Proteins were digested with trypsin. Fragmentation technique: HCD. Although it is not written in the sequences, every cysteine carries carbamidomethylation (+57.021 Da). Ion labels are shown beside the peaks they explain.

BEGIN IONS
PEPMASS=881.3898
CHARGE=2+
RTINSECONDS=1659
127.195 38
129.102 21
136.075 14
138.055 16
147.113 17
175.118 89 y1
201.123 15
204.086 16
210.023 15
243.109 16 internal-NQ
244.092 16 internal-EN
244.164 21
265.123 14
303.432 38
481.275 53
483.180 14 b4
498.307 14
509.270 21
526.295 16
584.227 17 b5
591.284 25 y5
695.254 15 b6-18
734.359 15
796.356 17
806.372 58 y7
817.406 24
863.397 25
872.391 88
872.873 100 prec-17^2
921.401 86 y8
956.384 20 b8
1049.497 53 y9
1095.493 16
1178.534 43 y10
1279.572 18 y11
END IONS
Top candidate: [-17.0265]-QENQTEKDNTGPFDR
Reliability: firm, 99%
Precursor error: +2.8 ppm
Share of listed intensity explained: 53%
Backbone bonds with an ion: 7 of 14
Precursor neutral mass: 1760.765 Da
Residues the ladder does not order: Q1-Q4, N9-T10, G11-D14